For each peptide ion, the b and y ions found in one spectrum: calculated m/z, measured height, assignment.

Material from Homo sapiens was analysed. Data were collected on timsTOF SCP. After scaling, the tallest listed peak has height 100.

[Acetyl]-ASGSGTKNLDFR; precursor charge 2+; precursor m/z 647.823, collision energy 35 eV
258.108,13 b(3)
322.187,100 y(2)
345.140,17 b(4)
402.162,3 b(5)
437.214,22 y(3)
503.210,9 b(6)
550.298,13 y(4)
631.305,6 b(7)
664.341,18 y(5)
745.348,14 b(8)
792.436,15 y(6)
858.432,7 b(9)
893.484,3 y(7)
950.505,9 y(8)
973.458,14 b(10)
1037.537,11 y(9)
1094.559,7 y(10)
1120.527,5 b(11)
1181.591,3 y(11)

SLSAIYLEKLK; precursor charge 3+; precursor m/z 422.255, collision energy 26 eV
388.292,38 y(3)
453.787,76 y(7)²⁺
517.334,66 y(4)
532.821,100 y(9)²⁺
630.419,65 y(5)
793.482,46 y(6)
906.566,40 y(7)

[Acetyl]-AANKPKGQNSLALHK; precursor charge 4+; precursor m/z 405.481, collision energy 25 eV
284.172,58 y(2)
299.135,47 b(3)
397.256,51 y(3)
419.233,100 b(8)²⁺
468.293,64 y(4)
524.283,44 b(5)
581.377,91 y(5)
596.844,66 y(11)²⁺
668.409,43 y(6)
967.532,64 y(9)

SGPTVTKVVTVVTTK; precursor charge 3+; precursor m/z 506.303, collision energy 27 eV
324.700,36 y(6)²⁺
336.190,66 b(7)²⁺
343.161,25 b(4)
349.208,100 y(3)
442.230,48 b(5)
448.277,92 y(4)
487.816,38 y(9)²⁺
535.316,31 b(11)²⁺
538.340,47 y(10)²⁺
543.277,30 b(6)
547.345,54 y(5)
584.850,39 b(12)²⁺
587.874,79 y(11)²⁺
638.398,72 y(12)²⁺
648.393,40 y(6)
671.372,14 b(7)
686.924,35 y(13)²⁺
715.435,41 y(14)²⁺
747.461,16 y(7)
770.441,30 b(8)
846.529,34 y(8)

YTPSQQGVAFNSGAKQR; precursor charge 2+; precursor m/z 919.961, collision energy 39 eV
303.178,82 y(2)
502.310,100 y(4)
577.262,88 b(5)
646.363,28 y(6)
760.406,81 y(7)
861.410,15 b(8)
907.474,83 y(8)
978.512,57 y(9)
1077.580,88 y(10)
1134.601,38 y(11)

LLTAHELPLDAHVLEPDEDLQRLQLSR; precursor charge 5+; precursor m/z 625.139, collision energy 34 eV
375.235,90 y(3)
399.260,42 b(4)
438.253,100 b(8)²⁺
450.772,13 y(7)²⁺
503.294,39 y(4)
507.314,71 y(8)²⁺
552.308,59 b(10)²⁺
564.828,50 y(9)²⁺
616.378,46 y(5)
629.349,34 y(10)²⁺
656.356,29 b(12)²⁺
665.362,46 b(6)
686.863,42 y(11)²⁺
705.891,34 b(13)²⁺
735.389,100 y(12)²⁺
762.433,6 b(14)²⁺
778.446,16 b(7)
799.910,39 y(13)²⁺
826.954,39 b(15)²⁺
856.452,42 y(14)²⁺
905.987,61 y(15)²⁺
974.516,18 y(16)²⁺
1013.621,53 y(8)

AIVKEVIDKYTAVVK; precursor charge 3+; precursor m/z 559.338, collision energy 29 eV
246.181,98 y(2)
284.197,45 b(3)
412.292,25 b(4)
416.287,37 y(4)
462.263,100 y(8)²⁺
541.334,42 b(5)
696.909,81 y(12)²⁺
746.443,86 y(13)²⁺
808.493,46 y(7)
868.514,82 b(8)
923.520,10 y(8)
996.609,49 b(9)
1036.604,28 y(9)

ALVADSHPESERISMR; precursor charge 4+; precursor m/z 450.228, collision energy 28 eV
306.159,44 y(2)
331.692,21 y(5)²⁺
393.191,34 y(3)
396.213,43 y(6)²⁺
504.251,61 y(8)²⁺
506.276,6 y(4)
552.777,76 y(9)²⁺
557.293,45 b(6)
621.306,32 y(10)²⁺
664.822,100 y(11)²⁺
722.336,22 y(12)²⁺
757.854,6 y(13)²⁺
791.419,38 y(6)
1104.547,7 y(9)

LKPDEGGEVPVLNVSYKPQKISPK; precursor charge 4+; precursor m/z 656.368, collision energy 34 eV
244.166,55 y(2)
331.198,49 y(3)
399.248,33 y(7)²⁺
444.282,35 y(4)
463.235,52 b(9)²⁺
463.295,49 y(8)²⁺
544.827,71 y(9)²⁺
561.295,19 b(11)²⁺
572.377,40 y(5)
583.309,5 b(5)
588.343,52 y(10)²⁺
617.838,23 b(12)²⁺
637.877,30 y(11)²⁺
694.898,36 y(12)²⁺
697.352,32 b(7)
700.435,17 y(6)
751.440,31 y(13)²⁺
797.488,31 y(7)
800.975,23 y(14)²⁺
826.394,42 b(8)
849.501,100 y(15)²⁺
913.488,5 b(17)²⁺
925.463,32 b(9)
925.583,15 y(8)
1121.584,42 b(11)
1175.678,17 y(10)
1388.790,25 y(12)